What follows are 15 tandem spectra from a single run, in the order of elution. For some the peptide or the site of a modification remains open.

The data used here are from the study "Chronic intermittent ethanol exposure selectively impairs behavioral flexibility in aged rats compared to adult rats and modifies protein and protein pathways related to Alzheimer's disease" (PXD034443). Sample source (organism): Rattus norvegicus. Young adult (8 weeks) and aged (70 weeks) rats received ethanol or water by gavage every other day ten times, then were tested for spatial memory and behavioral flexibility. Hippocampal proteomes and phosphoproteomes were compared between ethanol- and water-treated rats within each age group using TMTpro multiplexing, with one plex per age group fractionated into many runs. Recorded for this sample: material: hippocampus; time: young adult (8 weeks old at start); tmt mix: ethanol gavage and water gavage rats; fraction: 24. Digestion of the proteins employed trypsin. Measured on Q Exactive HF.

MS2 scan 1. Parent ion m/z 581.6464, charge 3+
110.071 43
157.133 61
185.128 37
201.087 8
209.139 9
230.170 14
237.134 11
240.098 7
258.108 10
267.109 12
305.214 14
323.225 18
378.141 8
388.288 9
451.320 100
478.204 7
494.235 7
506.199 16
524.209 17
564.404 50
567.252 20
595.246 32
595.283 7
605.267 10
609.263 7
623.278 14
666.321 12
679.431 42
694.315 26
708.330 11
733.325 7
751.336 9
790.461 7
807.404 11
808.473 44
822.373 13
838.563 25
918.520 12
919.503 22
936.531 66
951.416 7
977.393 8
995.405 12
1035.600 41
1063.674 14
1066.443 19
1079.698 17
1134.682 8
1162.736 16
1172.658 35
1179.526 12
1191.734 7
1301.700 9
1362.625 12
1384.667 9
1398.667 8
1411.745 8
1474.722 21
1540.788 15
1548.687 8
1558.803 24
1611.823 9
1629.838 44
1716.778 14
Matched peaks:
- 110.071: Imm-H
- 157.133: a2
- 185.128: b2
- 201.087: internal-AE
- 209.139: internal-HV-CO
- 237.134: internal-HV
- 240.098: internal-EQ-H2O
- 258.108: internal-EQ
- 267.109: internal-EH
- 305.214: tag ion
- 451.320: y1
- 494.235: internal-QEHV
- 524.209: internal-EQEH
- 564.404: y2
- 679.431: y3
- 708.330: b6
- 790.461: y4-H2O
- 807.404: b7
- 808.473: y4
- 918.520: y5-H2O
- 919.503: y5-NH3
- 936.531: y5
- 1035.600: y6
- 1172.658: y7
- 1179.526: b10
- 1301.700: y8
- 1411.745: y9-H2O
- 1540.788: y10-H2O
- 1558.803: y10
- 1611.823: y11-H2O
- 1629.838: y11
Sequences that fit: {"IAEQEHVQEDLK[TMTpro]": 0.99}
PTMs: a TMTpro tag on K12
Monoisotopic mass: 1741.9171 Da
Order taken from the database: E3-Q4

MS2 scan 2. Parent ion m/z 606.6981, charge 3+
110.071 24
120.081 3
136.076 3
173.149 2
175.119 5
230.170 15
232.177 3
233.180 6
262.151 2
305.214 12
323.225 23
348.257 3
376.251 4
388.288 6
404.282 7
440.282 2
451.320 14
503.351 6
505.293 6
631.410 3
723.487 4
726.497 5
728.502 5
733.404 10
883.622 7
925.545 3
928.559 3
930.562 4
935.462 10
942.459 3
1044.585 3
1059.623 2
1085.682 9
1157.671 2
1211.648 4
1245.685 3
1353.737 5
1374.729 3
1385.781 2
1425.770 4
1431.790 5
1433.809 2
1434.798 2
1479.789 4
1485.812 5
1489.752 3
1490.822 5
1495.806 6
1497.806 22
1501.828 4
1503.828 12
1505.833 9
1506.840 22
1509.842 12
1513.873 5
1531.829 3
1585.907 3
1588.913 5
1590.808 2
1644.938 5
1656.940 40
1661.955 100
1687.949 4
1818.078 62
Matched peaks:
- 305.214: tag ion
- 348.257: a1
- 376.251: b1
- 451.320: y1
- 505.293: b2
- 733.404: b4
- 883.622: y2
- 935.462: b6
- 1085.682: y4
- 1818.078: precursor
Sequences that fit: {"[TMTpro]-AELN[Deamidated]SDK[TMTpro]K[TMTpro]": 0.70, "none of these": 0.30}

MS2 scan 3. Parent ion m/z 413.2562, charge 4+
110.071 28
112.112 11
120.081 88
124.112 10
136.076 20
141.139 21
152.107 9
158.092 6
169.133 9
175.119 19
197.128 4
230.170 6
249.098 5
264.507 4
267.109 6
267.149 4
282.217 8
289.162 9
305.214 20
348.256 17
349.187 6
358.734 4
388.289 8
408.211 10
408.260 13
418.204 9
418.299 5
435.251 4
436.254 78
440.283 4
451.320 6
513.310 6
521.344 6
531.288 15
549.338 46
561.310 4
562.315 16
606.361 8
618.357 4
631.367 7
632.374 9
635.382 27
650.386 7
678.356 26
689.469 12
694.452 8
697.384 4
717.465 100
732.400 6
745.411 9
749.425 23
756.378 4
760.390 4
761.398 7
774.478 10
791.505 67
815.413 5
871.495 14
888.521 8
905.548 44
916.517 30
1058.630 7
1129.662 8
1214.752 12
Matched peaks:
- 158.092: y1-NH3
- 175.119: y1
- 264.507: y4+++
- 305.214: tag ion
- 408.260: a1
- 436.254: b1
- 521.344: a2
- 549.338: b2
- 632.374: b3
- 694.452: y3
- 774.478: y4-NH3
- 791.505: y4
- 888.521: y5-NH3
- 905.548: y5
- 1214.752: y8
Sequences that fit: {"[TMTpro]-MLT[Dehydrated]INPSK[TMTpro]R": 0.75, "none of these": 0.25}

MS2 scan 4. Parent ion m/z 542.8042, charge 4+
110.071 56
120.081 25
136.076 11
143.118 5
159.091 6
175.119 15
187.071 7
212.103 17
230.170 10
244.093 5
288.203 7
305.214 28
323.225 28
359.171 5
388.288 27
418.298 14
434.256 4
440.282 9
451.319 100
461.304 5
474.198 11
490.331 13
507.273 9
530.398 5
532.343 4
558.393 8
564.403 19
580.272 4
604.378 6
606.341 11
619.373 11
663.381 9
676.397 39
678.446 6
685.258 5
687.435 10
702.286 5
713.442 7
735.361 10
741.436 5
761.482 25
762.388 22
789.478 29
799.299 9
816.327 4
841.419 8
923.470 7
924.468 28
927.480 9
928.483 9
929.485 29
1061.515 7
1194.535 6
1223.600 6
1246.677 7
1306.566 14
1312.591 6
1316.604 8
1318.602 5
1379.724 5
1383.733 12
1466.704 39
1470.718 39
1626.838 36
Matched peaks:
- 120.081: Imm-F
- 244.093: internal-GEG
- 305.214: tag ion
- 359.171: internal-PNF
- 451.319: y1
- 474.198: internal-PNFD
- 490.331: b2
- 564.403: y2
- 619.373: b3
- 676.397: b4
- 678.446: y3
- 702.286: internal-PNFDNN
- 761.482: a5
- 789.478: b5
- 1379.724: y9
Sequences that fit: {"K[TMTpro]GEGLPNFDNNNIK[TMTpro]": 0.95}
PTMs: a TMTpro tag on K1 and a TMTpro tag on K14
Monoisotopic mass: 2167.1883 Da
Order taken from the database: K1-G2, P6-N11

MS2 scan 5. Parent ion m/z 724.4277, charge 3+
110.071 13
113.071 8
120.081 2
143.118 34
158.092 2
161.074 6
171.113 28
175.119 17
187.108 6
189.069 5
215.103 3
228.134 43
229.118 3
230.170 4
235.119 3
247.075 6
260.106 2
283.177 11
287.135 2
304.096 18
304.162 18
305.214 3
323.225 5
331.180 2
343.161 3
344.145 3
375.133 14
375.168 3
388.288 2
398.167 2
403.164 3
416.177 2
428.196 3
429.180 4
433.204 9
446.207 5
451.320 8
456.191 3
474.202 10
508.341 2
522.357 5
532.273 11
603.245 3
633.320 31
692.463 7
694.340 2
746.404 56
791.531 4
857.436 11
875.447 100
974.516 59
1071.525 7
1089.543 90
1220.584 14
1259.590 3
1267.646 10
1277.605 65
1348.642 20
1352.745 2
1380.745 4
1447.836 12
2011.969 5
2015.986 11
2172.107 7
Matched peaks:
- 110.071: Imm-H
- 235.119: b2
- 305.214: tag ion
- 451.320: y1
- 522.357: y2
- 692.463: y4
- 791.531: y5
- 1352.745: a9
- 1380.745: b9
Sequences that fit: {"HPDK[TMTpro]DLEQLVGIAK[TMTpro]": 0.75, "none of these": 0.25}

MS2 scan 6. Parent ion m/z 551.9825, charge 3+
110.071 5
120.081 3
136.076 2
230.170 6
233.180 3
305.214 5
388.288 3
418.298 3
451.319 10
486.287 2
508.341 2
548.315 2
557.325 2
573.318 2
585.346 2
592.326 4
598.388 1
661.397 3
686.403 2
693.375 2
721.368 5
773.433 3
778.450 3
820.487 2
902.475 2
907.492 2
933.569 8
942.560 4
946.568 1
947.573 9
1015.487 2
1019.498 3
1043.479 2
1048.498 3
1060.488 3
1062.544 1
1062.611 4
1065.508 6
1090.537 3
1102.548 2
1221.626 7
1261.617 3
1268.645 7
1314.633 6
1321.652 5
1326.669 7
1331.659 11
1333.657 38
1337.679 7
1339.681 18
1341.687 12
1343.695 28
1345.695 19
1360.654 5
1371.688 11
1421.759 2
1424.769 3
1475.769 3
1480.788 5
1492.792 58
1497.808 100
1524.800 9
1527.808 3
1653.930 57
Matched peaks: no ion series assigned
Sequences that fit: unassigned

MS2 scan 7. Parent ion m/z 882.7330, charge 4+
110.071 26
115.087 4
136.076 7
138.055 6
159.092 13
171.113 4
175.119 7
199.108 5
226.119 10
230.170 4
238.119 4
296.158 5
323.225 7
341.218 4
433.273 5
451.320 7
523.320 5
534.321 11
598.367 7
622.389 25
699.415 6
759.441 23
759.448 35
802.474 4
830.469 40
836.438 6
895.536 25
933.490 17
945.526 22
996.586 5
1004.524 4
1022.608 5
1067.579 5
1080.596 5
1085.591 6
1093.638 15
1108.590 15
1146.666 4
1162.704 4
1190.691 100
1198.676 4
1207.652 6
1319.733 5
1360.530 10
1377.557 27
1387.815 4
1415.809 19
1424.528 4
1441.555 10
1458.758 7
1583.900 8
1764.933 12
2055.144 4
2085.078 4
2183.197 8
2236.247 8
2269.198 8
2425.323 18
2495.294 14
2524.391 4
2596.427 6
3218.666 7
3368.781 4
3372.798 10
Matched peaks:
- 110.071: Imm-H
- 159.092: Imm-W
- 175.119: y1
- 836.438: y7
- 933.490: y8
- 1004.524: y9
- 1085.591: b25+++
- 2183.197: b15
- 2425.323: b17
- 2524.391: b18
Sequences that fit: {"[TMTpro]-AAVAWEAGK[TMTpro]PLSIEEIEVAPPQAHEVR, carrying a sodium ion in place of a proton (+21.982 Da) at an undetermined site": 0.40, "none of these": 0.60}

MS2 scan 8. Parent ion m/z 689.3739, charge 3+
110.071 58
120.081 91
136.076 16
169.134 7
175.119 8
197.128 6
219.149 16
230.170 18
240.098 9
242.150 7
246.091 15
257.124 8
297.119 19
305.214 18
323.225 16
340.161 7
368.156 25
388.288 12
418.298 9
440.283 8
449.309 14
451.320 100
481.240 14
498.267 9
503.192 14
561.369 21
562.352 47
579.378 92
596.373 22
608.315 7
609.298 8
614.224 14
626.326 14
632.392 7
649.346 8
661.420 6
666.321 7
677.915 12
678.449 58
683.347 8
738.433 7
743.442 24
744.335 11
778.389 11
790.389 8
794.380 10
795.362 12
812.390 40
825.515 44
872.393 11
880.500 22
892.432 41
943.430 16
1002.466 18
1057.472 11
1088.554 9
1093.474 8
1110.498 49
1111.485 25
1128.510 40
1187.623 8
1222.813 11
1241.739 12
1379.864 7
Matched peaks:
- 120.081: Imm-F
- 240.098: b2-NH3
- 242.150: internal-LQ
- 246.091: internal-MN
- 257.124: b2
- 297.119: b3-NH3
- 305.214: tag ion
- 368.156: b4-NH3
- 451.320: y1
- 481.240: b5-NH3
- 498.267: b5
- 561.369: y2-H2O
- 579.378: y2
- 608.315: b6-H2O
- 609.298: b6-NH3
- 626.326: b6
- 661.420: y3-NH3
- 666.321: b7-NH3
- 678.449: y3
- 683.347: b7
- 794.380: b8-H2O
- 795.362: b8-NH3
- 812.390: b8
- 825.515: y4
- 943.430: b9
- 1057.472: b10
- 1110.498: b11-H2O
- 1111.485: b11-NH3
- 1128.510: b11
Sequences that fit: {"QQGALQGEMNALFVQK[TMTpro]": 0.99}
PTMs: a TMTpro tag on K16
Monoisotopic mass: 2065.0951 Da
Order taken from the database: G3-L5

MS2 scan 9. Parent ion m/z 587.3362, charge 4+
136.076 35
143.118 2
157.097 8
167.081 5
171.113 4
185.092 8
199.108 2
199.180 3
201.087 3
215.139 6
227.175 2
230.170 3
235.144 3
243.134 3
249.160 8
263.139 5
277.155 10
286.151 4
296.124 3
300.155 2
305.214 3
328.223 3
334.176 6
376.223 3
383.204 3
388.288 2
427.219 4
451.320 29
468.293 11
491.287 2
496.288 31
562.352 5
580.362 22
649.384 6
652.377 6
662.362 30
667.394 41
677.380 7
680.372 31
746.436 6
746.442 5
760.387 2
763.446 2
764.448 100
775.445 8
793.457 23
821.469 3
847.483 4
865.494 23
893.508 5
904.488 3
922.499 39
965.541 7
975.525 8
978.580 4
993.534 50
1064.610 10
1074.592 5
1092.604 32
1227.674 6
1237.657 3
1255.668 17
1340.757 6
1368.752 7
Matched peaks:
- 136.076: Imm-Y
- 143.118: internal-AV-CO
- 157.097: internal-PS-CO
- 167.081: internal-PS-H2O
- 171.113: internal-AV
- 185.092: internal-PS
- 199.108: internal-TP
- 199.180: internal-LI-CO
- 201.087: internal-EA
- 215.139: internal-IT
- 227.175: internal-LI
- 235.144: internal-VY-CO
- 243.134: internal-LE
- 249.160: internal-YL-CO
- 263.139: internal-VY
- 277.155: internal-YL
- 286.151: b2
- 300.155: internal-EAV
- 305.214: tag ion
- 328.223: internal-LIT
- 334.176: internal-AVY
- 376.223: internal-VYL
- 383.204: b3
- 427.219: internal-PSLE
- 451.320: y1
- 468.293: a4
- 491.287: internal-YLIT
- 496.288: b4
- 562.352: y2-H2O
- 580.362: y2
- 649.384: y3-H2O
- 652.377: a6
- 662.362: b6-H2O
- 667.394: y3
- 680.372: b6
- 746.436: y4-H2O
- 764.448: y4
- 775.445: b7-H2O
- 793.457: b7
- 847.483: y5-H2O
- 865.494: y5
- 904.488: b8-H2O
- 922.499: b8
- 965.541: a9
- 975.525: b9-H2O
- 978.580: y6
- 993.534: b9
- 1064.610: a10
- 1074.592: b10-H2O
- 1092.604: b10
- 1227.674: a11
- 1237.657: b11-H2O
- 1255.668: b11
- 1340.757: a12
- 1368.752: b12
Sequences that fit: {"REPLPSLEAVYLITPSEK[TMTpro]": 0.99}
PTMs: a TMTpro tag on K18
Monoisotopic mass: 2345.3167 Da
Order taken from the database: R1-E2, P5-S6

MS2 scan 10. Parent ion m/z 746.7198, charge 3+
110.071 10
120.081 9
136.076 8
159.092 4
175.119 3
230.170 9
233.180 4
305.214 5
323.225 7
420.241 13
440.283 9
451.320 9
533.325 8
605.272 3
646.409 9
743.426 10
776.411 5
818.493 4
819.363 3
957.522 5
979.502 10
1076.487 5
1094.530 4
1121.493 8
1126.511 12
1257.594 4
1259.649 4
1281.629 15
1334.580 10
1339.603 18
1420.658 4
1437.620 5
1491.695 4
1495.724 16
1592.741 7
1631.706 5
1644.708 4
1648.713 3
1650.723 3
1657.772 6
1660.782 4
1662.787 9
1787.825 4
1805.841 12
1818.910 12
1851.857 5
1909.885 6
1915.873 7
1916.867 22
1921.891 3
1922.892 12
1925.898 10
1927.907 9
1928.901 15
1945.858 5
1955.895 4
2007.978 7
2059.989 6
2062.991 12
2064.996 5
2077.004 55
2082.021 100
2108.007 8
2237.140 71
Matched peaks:
- 136.076: Imm-Y
- 305.214: tag ion
- 420.241: b1
- 451.320: y1
- 533.325: b2
- 646.409: b3
- 743.426: y3
- 818.493: b5
- 957.522: y5
- 1094.530: y6
- 1257.594: y7
- 1281.629: b8
- 1420.658: y8
- 1491.695: y9
- 1495.724: b10
- 1592.741: y10
- 1787.825: b12
- 1818.910: y12
Sequences that fit: {"[TMTpro]-DLLTAYYDVDYEK[TMTpro] and a sodium ion in place of a proton (+21.982 Da), position not fixed by the fragments": 0.90}

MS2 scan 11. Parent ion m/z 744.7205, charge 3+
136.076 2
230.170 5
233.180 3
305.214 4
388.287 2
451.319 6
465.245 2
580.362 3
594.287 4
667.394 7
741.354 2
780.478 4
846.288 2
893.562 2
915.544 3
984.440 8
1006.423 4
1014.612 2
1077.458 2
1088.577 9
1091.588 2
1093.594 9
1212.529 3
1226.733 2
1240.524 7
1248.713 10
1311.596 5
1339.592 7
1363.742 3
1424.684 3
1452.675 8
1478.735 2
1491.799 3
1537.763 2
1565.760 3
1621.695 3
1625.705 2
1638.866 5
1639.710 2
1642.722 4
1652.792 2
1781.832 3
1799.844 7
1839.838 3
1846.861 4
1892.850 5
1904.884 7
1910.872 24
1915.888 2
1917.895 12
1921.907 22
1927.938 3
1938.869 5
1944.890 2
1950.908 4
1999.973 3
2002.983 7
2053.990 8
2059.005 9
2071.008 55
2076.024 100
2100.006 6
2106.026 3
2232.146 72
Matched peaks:
- 136.076: Imm-Y
- 305.214: tag ion
- 451.319: y1
- 465.245: b1
- 580.362: y2
- 594.287: b2
- 667.394: y3
- 741.354: b3
- 780.478: y4
- 893.562: y5
- 1006.423: b5
- 1077.458: b6
- 1212.529: a7
- 1226.733: y8
- 1240.524: b7
- 1311.596: a8
- 1339.592: b8
- 1363.742: y9
- 1424.684: a9
- 1452.675: b9
- 1491.799: y10
- 1537.763: a10
- 1565.760: b10
- 1638.866: y11
- 1652.792: b11
- 1781.832: b12
- 2232.146: precursor
Sequences that fit: {"[TMTpro]-C[Carbamidomethyl]EFQDAYVLLSEK[TMTpro] and a sodium ion in place of a proton (+21.982 Da), position not fixed by the fragments": 0.90}

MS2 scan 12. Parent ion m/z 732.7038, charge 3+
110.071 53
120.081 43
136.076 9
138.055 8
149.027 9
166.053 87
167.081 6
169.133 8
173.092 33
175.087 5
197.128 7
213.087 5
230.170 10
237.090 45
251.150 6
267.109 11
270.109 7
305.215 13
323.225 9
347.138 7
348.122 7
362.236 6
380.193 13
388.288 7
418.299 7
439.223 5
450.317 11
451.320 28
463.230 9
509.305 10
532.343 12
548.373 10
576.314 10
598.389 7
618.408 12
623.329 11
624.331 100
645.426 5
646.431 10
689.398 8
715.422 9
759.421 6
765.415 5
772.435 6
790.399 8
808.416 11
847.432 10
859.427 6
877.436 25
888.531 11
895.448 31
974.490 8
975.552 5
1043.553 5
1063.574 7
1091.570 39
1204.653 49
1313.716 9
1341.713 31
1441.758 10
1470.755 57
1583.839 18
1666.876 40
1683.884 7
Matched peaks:
- 110.071: Imm-H
- 120.081: Imm-F
- 166.053: y1
- 169.133: internal-PV-CO
- 173.092: y2-CH4SO
- 197.128: internal-PV
- 213.087: internal-DP
- 237.090: y2
- 251.150: internal-LH
- 267.109: internal-HE
- 305.215: tag ion
- 347.138: y3-H2O
- 348.122: y3-NH3
- 362.236: b1
- 380.193: internal-LHE
- 509.305: b2
- 576.314: internal-PVLHE
- 624.331: b3
- 689.398: internal-PVLHEL
- 790.399: b5-H2O
- 808.416: b5
- 877.436: b6-H2O
- 895.448: b6
- 974.490: b7-H2O
- 1063.574: a8
- 1091.570: b8
- 1204.653: b9
- 1313.716: a10
- 1341.713: b10
- 1470.755: b11
- 1583.839: b12
- 1666.876: b13-H2O
Sequences that fit: {"[TMTpro]-GFDPSSPVLHELTFQAM[Oxidation]": 0.99}
PTMs: a TMTpro tag on the N-terminus and oxidation on M17
Monoisotopic mass: 2195.0893 Da
Termini: one end was not made by the enzyme
Order taken from the database: P4-S5, P7-V8, T13-Q15

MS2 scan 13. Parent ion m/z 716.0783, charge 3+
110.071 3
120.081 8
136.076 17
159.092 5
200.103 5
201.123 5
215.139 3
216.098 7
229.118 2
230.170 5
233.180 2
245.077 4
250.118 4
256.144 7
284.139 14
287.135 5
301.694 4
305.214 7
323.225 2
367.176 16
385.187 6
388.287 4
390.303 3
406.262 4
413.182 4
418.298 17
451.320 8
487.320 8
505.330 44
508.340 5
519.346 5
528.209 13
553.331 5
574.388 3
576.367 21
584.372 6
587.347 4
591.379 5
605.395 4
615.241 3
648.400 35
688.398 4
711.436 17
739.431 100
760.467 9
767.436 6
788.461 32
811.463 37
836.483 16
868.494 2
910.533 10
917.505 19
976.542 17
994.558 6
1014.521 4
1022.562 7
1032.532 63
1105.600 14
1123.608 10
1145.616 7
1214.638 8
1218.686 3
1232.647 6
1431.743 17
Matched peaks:
- 136.076: Imm-Y
- 159.092: Imm-W
- 215.139: internal-TL
- 256.144: internal-PW-CO
- 284.139: internal-PW
- 305.214: tag ion
- 367.176: internal-PWT-H2O
- 385.187: internal-PWT
- 406.262: b1
- 451.320: y1
- 508.340: y2
- 519.346: b2
- 576.367: b3
- 591.379: y3
- 648.400: y4
- 711.436: a4
- 739.431: b4
- 811.463: y5
- 836.483: b5
- 910.533: y6
- 1022.562: b6
- 1105.600: b7-H2O
- 1123.608: b7
- 1218.686: b8-H2O
Sequences that fit: {"[TMTpro]-TIGYPWTLVYGT[Dehydrated]GK[TMTpro]": 0.90}
PTMs: a TMTpro tag on the N-terminus, dehydration on T12 and a TMTpro tag on K14
Monoisotopic mass: 2145.2120 Da
Order taken from the database: none

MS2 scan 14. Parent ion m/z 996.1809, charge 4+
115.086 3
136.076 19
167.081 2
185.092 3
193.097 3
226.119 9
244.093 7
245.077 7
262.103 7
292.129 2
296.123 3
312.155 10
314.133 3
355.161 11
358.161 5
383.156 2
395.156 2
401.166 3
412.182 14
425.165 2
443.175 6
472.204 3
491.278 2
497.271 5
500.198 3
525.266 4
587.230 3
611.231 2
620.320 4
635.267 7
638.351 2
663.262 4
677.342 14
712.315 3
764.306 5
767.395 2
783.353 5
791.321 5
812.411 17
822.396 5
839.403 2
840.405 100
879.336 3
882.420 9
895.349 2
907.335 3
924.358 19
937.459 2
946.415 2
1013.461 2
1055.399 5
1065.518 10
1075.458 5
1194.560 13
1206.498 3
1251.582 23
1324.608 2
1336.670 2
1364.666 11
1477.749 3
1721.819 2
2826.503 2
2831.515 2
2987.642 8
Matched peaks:
- 136.076: Imm-Y
- 167.081: internal-PS-H2O
- 185.092: internal-PS
- 226.119: internal-PQ
- 244.093: y2-H2O
- 245.077: y2-NH3
- 262.103: y2
- 292.129: internal-YQ
- 296.123: internal-PSE-H2O
- 312.155: internal-PVD
- 314.133: internal-PSE
- 355.161: internal-PQE
- 358.161: internal-LED
- 401.166: internal-PSSE
- 412.182: internal-PQEG
- 425.165: y3
- 443.175: internal-PSEE
- 472.204: internal-PSSEA
- 491.278: b2
- 500.198: internal-PSEEG
- 525.266: internal-PQEGI
- 611.231: y5
- 620.320: b3
- 635.267: internal-PSSEAY
- 638.351: internal-PQEGIL
- 663.262: internal-PSEEGY
- 677.342: b4
- 812.411: a5
- 822.396: b5-H2O
- 840.405: b5
- 907.335: y8-NH3
- 924.358: y8
- 937.459: b6
- 1055.399: y9
- 1065.518: b7
- 1194.560: b8
- 1251.582: b9
- 1336.670: a10
- 1364.666: b10
- 1477.749: b11
- 1721.819: b13
Sequences that fit: {"[TMTpro]-GEEGYPQEGILEDMPVDPSSEAYEMPSEEGYQD": 0.99}
PTMs: a TMTpro tag on the N-terminus
Monoisotopic mass: 3980.6940 Da
Termini: one end was not made by the enzyme
Order taken from the database: G1-E2, E12-D13, M14-E24, P26-E28, E29-G30, Q32-D33

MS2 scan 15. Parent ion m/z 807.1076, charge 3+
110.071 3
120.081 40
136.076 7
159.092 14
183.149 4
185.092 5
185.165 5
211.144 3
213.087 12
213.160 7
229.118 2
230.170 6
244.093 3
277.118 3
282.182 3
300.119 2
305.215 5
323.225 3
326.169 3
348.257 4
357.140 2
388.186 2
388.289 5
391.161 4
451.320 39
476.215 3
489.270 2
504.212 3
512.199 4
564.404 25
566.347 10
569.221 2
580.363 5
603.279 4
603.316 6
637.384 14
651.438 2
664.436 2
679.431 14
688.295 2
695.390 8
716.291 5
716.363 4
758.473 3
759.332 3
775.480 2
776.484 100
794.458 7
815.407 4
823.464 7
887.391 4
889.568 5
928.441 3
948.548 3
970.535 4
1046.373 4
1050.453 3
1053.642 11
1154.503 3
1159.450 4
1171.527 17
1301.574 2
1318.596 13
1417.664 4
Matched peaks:
- 120.081: Imm-F
- 183.149: internal-IP-CO
- 185.092: internal-PS
- 185.165: a2
- 211.144: internal-IP
- 213.087: internal-PD
- 213.160: b2
- 229.118: internal-DL
- 244.093: internal-EN
- 277.118: internal-FE
- 300.119: internal-DPS
- 305.215: tag ion
- 326.169: internal-IPD
- 357.140: internal-PSDG
- 391.161: internal-FEN
- 451.320: y1
- 489.270: b4
- 504.212: internal-PSDGF
- 512.199: internal-PDPSD
- 564.404: y2
- 569.221: internal-PDPSDG
- 603.279: internal-PSDGFV
- 603.316: b5
- 679.431: y3
- 758.473: y4-H2O
- 776.484: y4
- 794.458: y12-NH3++
- 889.568: y5
- 1154.503: b11-NH3
- 1171.527: b11
- 1301.574: b12-NH3
- 1318.596: b12
- 1417.664: b13
Sequences that fit: {"IVFENPDPSDGFVLIPDLK[TMTpro]": 0.99}
PTMs: a TMTpro tag on K19
Monoisotopic mass: 2418.3007 Da
Order taken from the database: I1-V2, F3-E4, P6-G11